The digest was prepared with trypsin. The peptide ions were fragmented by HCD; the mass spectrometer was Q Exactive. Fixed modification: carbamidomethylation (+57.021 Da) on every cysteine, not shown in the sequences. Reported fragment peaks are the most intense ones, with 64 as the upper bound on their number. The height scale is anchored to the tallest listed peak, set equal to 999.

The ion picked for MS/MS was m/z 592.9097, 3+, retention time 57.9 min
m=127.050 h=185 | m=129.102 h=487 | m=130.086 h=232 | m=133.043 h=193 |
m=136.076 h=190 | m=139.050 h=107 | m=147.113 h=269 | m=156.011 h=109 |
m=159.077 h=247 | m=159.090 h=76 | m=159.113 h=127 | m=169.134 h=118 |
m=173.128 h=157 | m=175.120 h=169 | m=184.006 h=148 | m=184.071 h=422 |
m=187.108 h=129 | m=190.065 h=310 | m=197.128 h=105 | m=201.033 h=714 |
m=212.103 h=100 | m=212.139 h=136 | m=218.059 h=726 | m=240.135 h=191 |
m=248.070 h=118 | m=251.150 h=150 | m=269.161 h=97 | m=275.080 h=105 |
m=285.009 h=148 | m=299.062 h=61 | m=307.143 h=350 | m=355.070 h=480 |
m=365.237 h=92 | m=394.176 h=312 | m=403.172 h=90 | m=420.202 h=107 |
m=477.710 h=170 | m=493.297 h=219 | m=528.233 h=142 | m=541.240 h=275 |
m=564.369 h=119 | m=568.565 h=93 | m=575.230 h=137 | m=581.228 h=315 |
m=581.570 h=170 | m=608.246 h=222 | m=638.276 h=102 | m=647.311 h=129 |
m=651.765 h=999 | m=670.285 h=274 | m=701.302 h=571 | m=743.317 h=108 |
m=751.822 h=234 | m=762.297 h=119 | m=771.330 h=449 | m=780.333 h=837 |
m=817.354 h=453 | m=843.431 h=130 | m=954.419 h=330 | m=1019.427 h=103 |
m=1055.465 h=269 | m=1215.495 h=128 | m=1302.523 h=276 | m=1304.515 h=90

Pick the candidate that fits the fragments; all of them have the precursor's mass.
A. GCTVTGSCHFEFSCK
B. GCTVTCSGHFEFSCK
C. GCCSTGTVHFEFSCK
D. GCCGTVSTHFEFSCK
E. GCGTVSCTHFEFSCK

GCGTVSCTHFEFSCK (E). Counting the matched b and y ions gives 10 for A, 10 for B, 10 for C, 12 for D and 19 for E.

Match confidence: confident, 99%
Fragment ions:
mz,ion
129.102,y1-H2O
130.086,y1-NH3
133.043,Imm-C(cam)
147.113,y1
159.077,internal GT
159.113,internal VS-CO
187.108,internal VS
190.065,a2
218.059,b2
248.070,internal SC
275.080,b3
307.143,y2
394.176,y3
477.710,y7(2+)
528.233,y8(2+)
541.240,y4
608.246,y9(2+)
651.765,y10(2+)
670.285,y5
701.302,y11(2+)
751.822,y12(2+)
771.330,y13-H2O(2+)
780.333,y13(2+)
817.354,y6
954.419,y7
1055.465,y8
1215.495,y9
1302.523,y10